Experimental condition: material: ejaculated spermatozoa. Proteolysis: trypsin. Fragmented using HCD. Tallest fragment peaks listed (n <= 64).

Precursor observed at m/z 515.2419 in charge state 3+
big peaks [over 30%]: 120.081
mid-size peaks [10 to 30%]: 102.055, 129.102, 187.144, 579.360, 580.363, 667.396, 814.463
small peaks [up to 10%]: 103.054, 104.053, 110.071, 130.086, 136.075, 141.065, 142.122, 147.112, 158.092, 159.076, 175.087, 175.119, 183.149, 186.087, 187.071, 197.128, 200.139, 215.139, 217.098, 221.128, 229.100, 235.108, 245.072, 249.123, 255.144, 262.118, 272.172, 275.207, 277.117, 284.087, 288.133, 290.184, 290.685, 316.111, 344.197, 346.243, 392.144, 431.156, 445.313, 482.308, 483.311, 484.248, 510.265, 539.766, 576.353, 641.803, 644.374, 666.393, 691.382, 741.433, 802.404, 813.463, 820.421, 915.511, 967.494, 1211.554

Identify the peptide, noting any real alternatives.
FNADEFEDMVAKK
Conf.: 99%

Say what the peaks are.
y_1+ = 147.112; y_2+ = 275.207; y_3+ = 346.243; y_4+ = 445.313; y_5+ = 576.353; y_6+ = 691.382; y_7+ = 820.421; y_8+ = 967.494; y_8++ = 484.248; y_10+ = 1211.554; y_11++ = 641.803; b_2+ = 262.118; y_1-H2O+ = 129.102; y_1-NH3+ = 130.086; y_7-H2O+ = 802.404; y_9-H2O++ = 539.766; b_4-NH3+ = 431.156; internal ADE = 316.111; internal DEF = 392.144; Imm-E = 102.055; Imm-M = 104.053; Imm-F = 120.081

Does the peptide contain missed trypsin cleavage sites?
Cleavage was missed after K12, for a total of 1.

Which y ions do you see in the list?
y1, y2, y3, y4, y5, y6, y7, y8, y10 and y11.

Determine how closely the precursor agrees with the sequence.
From the calculated m/z, 515.2414, an error of +0.9 ppm follows.

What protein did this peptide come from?
Ribosomal protein uL16-like (RPL10L, Q96L21), residues 176 to 188.